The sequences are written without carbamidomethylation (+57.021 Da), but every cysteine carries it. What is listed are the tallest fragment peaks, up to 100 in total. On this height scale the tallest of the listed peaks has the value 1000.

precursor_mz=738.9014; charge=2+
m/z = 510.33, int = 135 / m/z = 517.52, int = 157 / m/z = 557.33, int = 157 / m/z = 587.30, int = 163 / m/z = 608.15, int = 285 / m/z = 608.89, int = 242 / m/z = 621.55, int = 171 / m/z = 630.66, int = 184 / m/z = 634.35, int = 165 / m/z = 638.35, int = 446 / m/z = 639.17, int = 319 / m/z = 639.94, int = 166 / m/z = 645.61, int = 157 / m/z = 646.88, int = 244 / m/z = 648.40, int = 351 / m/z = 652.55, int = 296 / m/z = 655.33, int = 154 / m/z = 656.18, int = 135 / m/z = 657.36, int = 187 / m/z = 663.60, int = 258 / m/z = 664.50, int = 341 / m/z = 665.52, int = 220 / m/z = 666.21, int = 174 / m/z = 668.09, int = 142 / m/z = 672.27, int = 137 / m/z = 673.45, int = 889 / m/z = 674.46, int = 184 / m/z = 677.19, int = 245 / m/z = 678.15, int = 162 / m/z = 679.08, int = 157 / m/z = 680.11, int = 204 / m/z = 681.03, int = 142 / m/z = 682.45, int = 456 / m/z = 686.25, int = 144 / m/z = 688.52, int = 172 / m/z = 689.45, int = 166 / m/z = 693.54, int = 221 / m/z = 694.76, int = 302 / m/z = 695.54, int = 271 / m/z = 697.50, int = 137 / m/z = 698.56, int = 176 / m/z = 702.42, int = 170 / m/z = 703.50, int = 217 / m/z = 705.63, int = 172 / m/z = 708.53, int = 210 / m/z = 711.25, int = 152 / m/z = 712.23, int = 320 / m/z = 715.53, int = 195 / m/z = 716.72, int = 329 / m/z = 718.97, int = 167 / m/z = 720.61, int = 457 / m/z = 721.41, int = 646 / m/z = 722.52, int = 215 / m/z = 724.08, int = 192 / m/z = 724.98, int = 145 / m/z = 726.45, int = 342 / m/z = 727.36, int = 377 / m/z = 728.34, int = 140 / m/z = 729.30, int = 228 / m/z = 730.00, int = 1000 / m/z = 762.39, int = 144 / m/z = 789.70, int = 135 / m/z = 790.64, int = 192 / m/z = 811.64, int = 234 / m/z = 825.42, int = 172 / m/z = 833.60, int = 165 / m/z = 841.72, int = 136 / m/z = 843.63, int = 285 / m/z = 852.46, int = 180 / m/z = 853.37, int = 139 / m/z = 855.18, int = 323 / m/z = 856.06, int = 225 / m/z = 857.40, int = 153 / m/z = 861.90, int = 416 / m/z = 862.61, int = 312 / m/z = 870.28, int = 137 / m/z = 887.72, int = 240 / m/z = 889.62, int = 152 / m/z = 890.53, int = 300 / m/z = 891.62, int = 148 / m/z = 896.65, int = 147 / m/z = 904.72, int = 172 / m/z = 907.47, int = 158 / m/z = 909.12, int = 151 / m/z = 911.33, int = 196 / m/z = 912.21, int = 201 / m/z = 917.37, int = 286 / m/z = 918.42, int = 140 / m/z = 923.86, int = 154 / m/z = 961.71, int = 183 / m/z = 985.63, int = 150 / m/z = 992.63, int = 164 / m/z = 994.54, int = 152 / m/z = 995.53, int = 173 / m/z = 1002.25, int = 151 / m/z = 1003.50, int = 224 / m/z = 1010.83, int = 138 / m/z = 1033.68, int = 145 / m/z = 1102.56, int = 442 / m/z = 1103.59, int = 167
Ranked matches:
  LFDEEGAKIVKDL (probable, 85%)
  LFDEEGAKIVKDI (outside chance, 15%)
Modified residues: none; Precursor error: +0.7 ppm; Explained intensity: 15%; Cleavages seen: 6 of 12; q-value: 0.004; Peptide ends: one end was not made by the enzyme; Order not fixed by the main ion series: F2-E5, G6-A7, K11-L13
What each peak is for the leading candidate:
730.00 parent-H2O^2
682.45 y12^2
1102.56 b10
890.53 b8
843.63 y8
1003.50 b9
715.53 y6
1103.59 b10 isotope
634.35 b5
891.62 b8 isotope
762.39 b7

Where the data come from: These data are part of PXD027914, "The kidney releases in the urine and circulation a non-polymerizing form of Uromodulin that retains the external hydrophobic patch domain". Taxonomy: Homo sapiens. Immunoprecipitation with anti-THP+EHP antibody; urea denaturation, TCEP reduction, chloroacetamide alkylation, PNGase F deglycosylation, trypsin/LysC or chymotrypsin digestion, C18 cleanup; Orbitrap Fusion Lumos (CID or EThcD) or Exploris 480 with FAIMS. Experimental condition: method: Orbitrap Fusion Lumos, chymotrypsin digest, CID. The digestion used chymotrypsin. The spectra were recorded with CID fragmentation. MS2 resolution: low (0.5 m/z tolerance).